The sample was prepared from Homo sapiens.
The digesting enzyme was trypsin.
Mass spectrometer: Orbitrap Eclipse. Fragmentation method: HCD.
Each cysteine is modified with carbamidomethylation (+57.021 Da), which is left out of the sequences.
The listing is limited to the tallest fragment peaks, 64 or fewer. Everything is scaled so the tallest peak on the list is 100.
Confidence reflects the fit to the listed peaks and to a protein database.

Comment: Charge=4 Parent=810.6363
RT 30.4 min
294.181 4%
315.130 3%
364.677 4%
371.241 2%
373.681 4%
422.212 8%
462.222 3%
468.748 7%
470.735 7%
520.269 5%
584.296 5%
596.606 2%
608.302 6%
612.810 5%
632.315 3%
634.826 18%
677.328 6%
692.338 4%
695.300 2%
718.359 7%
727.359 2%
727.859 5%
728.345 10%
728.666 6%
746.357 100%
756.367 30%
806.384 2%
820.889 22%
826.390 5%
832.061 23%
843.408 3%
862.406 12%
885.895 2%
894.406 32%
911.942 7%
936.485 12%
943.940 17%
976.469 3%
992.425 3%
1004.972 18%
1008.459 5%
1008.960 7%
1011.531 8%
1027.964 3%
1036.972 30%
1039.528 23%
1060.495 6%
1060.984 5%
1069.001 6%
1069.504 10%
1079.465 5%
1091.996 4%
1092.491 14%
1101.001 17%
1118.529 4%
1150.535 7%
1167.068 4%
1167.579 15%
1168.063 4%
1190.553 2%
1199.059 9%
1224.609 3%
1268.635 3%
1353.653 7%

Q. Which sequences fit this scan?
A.
1) RPQYSNPPVQGEVM[Oxidation]EGADNQGAGEQGRPVR	0.99

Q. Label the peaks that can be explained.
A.
mz,ion
294.181,internal PPV
315.130,internal QGE
364.677,b6-H2O^2+
371.241,y3
373.681,b6^2+
422.212,b7^2+
462.222,b8-NH3^2+
470.735,b8^2+
520.269,b9^2+
584.296,b10^2+
596.606,y17^3+
608.302,internal PPVQGE
612.810,b11^2+
632.315,b5
634.826,y12^2+
677.328,b12^2+
692.338,y13^2+
718.359,a6
727.859,y14^2+
728.345,b6-H2O
746.357,b6
756.367,y15^2+
806.384,precursor-NH3^4+
820.889,y16^2+
826.390,b7-NH3
832.061,y24^3+
843.408,b7
862.406,y17-CH4SO^2+
885.895,y17-NH3^2+
894.406,y17^2+
911.942,y18-CH4SO^2+
943.940,y18^2+
1004.972,y20-CH4SO^2+
1008.459,y19^2+
1008.960,y19^2+ M+1
1011.531,a9
1027.964,y20-H2O^2+
1036.972,y20^2+
1039.528,b9
1069.001,y21-CH4SO^2+
1069.504,y21-CH4SO^2+ M+1
1091.996,y21-H2O^2+
1092.491,y21-NH3^2+
1101.001,y21^2+
1118.529,y22-CH4SO^2+
1150.535,y22^2+
1167.068,y23-CH4SO^2+
1167.579,b10
1190.553,y23-NH3^2+
1199.059,y23^2+
1224.609,b11
1268.635,y12
1353.653,b12

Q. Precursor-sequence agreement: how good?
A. Since the calculated m/z is 810.6366, the error works out to -0.4 ppm.

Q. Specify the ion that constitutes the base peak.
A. m/z: 746.357 | Ion: b6 | Description: the first 6 residues (RPQYSN), charge 1+

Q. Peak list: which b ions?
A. b5, b6, b7, b8, b9, b10, b11 and b12.

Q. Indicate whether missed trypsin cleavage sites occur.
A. No.